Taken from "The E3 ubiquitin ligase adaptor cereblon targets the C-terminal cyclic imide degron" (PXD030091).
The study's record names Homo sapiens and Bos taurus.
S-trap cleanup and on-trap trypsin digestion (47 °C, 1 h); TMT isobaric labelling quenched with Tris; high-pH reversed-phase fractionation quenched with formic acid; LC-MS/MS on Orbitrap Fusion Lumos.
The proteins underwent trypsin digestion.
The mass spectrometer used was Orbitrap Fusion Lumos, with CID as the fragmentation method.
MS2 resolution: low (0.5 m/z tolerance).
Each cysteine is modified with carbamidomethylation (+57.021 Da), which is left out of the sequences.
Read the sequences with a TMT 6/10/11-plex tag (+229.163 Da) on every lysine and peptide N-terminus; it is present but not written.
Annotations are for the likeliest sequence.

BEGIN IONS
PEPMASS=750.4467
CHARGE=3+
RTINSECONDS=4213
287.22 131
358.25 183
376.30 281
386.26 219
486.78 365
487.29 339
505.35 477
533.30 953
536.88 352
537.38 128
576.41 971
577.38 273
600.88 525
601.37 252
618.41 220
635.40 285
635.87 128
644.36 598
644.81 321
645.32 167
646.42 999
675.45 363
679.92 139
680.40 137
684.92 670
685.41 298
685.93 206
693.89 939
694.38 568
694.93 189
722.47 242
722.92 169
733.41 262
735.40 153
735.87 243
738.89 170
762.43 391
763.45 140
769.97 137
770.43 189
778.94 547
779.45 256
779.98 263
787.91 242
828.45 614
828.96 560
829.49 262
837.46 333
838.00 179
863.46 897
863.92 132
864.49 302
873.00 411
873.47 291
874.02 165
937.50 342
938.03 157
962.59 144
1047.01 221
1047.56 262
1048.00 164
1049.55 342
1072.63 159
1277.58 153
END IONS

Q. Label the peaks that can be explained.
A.
* 358.25 = y1-H2O
* 376.30 = y1
* 487.29 = b5++ or y2-H2O
* 505.35 = y2
* 536.88 = b6++
* 576.41 = y3
* 577.38 = y3 iso1
* 600.88 = b7++
* 635.40 = b8-H2O++
* 644.36 = b8++
* 675.45 = y4
* 684.92 = b9-H2O++
* 693.89 = b9++
* 735.40 = b10-H2O++
* 762.43 = y5
* 763.45 = y5 iso1
* 778.94 = b11-H2O++
* 787.91 = b11++
* 828.45 = b12-H2O++
* 837.46 = b12++
* 863.46 = y6
* 873.00 = b13++
* 937.50 = b14++
* 962.59 = y7
* 1049.55 = y8
* 1072.63 = b6

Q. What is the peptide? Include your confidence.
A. TKEGVVQSVTSVAEK
Match confidence: 99%